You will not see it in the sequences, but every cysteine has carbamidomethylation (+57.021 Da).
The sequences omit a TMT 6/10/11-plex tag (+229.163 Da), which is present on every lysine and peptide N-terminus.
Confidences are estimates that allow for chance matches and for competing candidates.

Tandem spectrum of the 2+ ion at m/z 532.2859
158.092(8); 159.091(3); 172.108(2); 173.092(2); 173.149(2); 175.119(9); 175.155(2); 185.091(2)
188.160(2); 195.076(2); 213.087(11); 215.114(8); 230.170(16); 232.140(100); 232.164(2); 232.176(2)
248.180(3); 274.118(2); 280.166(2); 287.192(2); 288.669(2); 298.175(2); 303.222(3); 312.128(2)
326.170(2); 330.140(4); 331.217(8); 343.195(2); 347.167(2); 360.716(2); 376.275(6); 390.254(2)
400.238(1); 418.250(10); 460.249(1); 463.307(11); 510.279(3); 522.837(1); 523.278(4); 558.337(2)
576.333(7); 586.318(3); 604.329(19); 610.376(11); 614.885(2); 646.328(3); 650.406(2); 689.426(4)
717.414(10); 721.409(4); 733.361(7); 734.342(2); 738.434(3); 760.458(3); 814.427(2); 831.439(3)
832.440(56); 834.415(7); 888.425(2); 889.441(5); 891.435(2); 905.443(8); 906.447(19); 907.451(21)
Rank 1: TSWLDGR
Reliability: good
Other possibilities: none
PTMs: only the fixed ones
Error: -8.3 ppm
Intensity explained: 62%
Bond coverage: 6 of 6
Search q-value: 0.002
Precursor neutral mass: 1062.557 Da
Order not fixed by the main ion series: none
Peak labels: y1 175.119; y2 232.140; y3 347.167; y4 460.249; y5 646.328; y6 733.361; b1 331.217; b2 418.250; b3 604.329; b4 717.414; b5 832.440; y1-NH3 158.092; y2-NH3 215.114; y3-NH3 330.140; b2-H2O 400.238; b3-H2O 586.318; b5-H2O 814.427; a1 303.222; a2 390.254; a3 576.333; int(SW) 274.118; imm(W) 159.091; whole tag 230.170

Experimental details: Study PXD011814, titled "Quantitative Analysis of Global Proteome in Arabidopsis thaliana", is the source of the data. Material from Arabidopsis thaliana was analysed. Recorded for this sample: material: seedling. Digestion: trypsin. The fragmentation method was HCD, and the measurements were made on Q Exactive.